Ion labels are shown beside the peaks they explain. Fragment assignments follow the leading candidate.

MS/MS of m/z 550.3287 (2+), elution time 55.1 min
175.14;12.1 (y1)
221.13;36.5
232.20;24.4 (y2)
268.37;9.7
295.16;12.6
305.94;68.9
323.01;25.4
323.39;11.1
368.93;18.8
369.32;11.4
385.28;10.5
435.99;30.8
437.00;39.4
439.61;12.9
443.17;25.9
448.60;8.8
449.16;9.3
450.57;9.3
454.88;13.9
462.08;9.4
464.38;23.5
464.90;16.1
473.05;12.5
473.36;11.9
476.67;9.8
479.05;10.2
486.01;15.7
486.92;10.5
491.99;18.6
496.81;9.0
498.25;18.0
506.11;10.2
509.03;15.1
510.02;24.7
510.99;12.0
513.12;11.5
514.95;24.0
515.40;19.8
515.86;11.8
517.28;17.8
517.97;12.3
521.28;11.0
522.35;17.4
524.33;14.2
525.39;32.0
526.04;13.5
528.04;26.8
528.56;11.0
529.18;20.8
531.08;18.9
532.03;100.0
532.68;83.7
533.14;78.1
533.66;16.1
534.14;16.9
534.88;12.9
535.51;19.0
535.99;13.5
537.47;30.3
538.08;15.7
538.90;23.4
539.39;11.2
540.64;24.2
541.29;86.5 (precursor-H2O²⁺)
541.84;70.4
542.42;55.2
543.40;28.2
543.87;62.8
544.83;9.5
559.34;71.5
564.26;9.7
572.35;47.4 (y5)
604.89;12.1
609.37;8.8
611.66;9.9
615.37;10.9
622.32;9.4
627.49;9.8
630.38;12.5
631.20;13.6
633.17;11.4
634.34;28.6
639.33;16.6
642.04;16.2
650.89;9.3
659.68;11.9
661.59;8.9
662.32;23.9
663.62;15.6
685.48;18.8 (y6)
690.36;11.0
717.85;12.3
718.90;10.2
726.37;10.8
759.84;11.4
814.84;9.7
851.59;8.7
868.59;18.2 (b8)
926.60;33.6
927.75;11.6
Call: ATIELNLLGR
Certainty: almost certain, 99%
Modifications: none
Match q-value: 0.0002
Measured neutral mass: 1098.643 Da

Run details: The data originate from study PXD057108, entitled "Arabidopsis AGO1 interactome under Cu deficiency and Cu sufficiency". The sample is from Arabidopsis thaliana. Proteolysis was carried out with trypsin. Mass spectrometer Orbitrap Fusion, fragmentation CID. Expect fragment mass errors of up to 0.5 m/z.